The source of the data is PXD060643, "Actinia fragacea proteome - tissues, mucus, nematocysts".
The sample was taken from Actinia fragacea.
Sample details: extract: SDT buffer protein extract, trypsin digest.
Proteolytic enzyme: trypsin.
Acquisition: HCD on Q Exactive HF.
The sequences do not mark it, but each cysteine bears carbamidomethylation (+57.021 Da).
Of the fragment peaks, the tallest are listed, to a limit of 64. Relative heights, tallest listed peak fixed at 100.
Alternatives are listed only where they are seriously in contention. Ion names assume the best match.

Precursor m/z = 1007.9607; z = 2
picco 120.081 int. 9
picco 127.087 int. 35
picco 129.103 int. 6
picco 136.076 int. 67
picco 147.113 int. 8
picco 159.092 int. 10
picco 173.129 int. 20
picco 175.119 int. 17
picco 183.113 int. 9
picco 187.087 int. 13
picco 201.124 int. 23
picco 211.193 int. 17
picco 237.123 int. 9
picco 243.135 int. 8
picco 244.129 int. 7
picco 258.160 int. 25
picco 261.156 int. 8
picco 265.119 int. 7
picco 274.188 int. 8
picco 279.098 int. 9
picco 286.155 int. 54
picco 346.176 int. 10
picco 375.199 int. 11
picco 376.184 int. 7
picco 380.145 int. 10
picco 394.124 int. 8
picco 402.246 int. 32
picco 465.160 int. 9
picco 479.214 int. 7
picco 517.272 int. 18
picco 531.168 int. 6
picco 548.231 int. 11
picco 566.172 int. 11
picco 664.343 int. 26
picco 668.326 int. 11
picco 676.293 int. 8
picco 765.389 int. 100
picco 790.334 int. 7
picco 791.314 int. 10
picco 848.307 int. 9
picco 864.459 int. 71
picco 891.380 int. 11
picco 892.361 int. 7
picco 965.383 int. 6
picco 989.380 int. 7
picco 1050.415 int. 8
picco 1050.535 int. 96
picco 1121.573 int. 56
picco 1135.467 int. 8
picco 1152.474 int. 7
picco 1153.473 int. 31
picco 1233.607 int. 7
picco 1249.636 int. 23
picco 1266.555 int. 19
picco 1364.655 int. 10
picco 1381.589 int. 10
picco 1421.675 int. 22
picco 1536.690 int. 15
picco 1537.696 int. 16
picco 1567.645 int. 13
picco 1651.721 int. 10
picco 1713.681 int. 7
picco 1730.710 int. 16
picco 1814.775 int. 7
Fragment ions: 175.119 is y1, 274.188 is y2, 402.246 is y3, 517.272 is y4, 664.343 is y5, 765.389 is y6, 864.459 is y7, 1050.535 is y8, 1121.573 is y9, 1249.636 is y10, 1364.655 is y11, 1421.675 is y12, 1536.690 is y13, 1651.721 is y14, 1814.775 is y15, 201.124 is b2, 479.214 is b4, 965.383 is b9, 183.113 is b2-H2O, 346.176 is b3-H2O, 173.129 is a2, 237.123 is int(TY-CO), 258.160 is int(WV-CO), 265.119 is int(TY), 279.098 is int(YD), 286.155 is int(WV), 380.145 is int(TYD), 394.124 is int(YDD), 120.081 is immonium F, 136.076 is immonium Y, 159.092 is immonium W, 1537.696 is y13 M+1
Candidate: VTYDDGDQAWVTFDQVR, probability 0.99
Modified residues: none
Elemental formula: C89H127N23O31
Precursor mass error: +0.0 ppm
Share of listed intensity explained: 70%
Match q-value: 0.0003
Source protein: Uncharacterized protein LOC116303199 (LOC116303199, A0A6P8IQL5)
Location: 387-403
Peptide ends: one end was not made by the enzyme
Order not shown by the fragments: V1-T2